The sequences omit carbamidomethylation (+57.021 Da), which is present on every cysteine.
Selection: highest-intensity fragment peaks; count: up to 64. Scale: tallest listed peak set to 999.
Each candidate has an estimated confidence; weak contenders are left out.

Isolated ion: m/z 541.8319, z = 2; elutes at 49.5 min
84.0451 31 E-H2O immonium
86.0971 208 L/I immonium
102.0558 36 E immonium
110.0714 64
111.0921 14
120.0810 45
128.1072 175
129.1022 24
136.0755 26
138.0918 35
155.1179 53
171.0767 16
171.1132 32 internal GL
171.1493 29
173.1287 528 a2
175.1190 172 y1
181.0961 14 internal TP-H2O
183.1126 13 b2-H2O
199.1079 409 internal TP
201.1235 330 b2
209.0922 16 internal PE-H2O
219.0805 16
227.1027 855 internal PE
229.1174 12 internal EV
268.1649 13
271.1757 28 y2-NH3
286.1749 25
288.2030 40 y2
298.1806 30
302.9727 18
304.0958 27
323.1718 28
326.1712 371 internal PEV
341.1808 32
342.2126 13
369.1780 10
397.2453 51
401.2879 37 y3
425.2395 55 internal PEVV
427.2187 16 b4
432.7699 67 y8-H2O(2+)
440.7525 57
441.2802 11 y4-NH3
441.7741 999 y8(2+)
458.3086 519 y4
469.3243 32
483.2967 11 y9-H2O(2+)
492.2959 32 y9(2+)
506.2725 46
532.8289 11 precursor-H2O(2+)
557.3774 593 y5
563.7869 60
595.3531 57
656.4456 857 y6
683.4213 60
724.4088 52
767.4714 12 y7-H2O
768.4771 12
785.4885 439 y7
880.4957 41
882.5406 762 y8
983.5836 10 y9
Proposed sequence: VTPEVVGLLR (near certain)
PTMs: none
Formula: C49H87N13O14
Error: -0.3 ppm
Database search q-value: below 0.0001
Taxon: Frankia alni
Precursor neutral mass: 1081.649 Da
Residues whose order the peaks leave open: none

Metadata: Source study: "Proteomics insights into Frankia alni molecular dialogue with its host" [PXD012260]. The sample originates from Frankia alni ACN14a. Recorded for this sample: strain: ACN14a. Digestion protease: trypsin. Recorded on Q Exactive.